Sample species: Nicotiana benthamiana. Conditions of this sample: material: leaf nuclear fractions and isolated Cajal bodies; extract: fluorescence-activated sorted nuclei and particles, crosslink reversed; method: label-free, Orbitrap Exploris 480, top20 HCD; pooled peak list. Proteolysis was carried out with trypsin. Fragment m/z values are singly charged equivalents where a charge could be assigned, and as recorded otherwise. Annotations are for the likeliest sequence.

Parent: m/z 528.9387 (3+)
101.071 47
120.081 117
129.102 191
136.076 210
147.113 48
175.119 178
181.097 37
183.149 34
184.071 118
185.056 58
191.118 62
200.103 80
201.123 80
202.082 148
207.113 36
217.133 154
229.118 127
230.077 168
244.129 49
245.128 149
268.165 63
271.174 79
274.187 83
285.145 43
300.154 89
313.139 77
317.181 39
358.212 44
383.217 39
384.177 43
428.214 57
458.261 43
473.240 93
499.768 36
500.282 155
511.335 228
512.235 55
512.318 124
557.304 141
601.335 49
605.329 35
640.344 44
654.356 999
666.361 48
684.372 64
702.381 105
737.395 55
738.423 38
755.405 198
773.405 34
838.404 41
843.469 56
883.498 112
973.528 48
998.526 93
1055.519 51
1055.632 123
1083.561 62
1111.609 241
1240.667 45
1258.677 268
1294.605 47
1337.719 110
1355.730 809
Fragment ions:
m/z 175.119: y1+ +R
m/z 274.187: y2+ +V
m/z 500.282: y4+ +PE
m/z 557.304: y5+ +G
m/z 654.356: y6+ +P
m/z 755.405: y7+ +T
m/z 883.498: y8+ +K
m/z 998.526: y9+ +D
m/z 499.768: y9++
m/z 1111.609: y10+ +L
m/z 1258.677: y11+ +F
m/z 1355.730: y12+ +P
m/z 230.077: b2+ +ND
m/z 737.395: y7-H2O+
m/z 1240.667: y11-H2O+
m/z 1337.719: y12-H2O+
m/z 1294.605: b12-NH3+
m/z 202.082: a2+
m/z 201.123: int(LD-CO)
m/z 217.133: int(PF-CO)
m/z 229.118: int(LD)
m/z 244.129: int(DK)
m/z 245.128: int(PF)
m/z 358.212: int(PFL)
m/z 458.261: int(LDKT)
m/z 473.240: int(DPFL)
m/z 601.335: int(PFLDK)
m/z 702.381: int(PFLDKT)
m/z 120.081: immonium F
Call: NDPFLDKTPGPEVR (0.99)
Calculated monoisotopic mass: 1583.7944 Da
Bond coverage: 11 of 13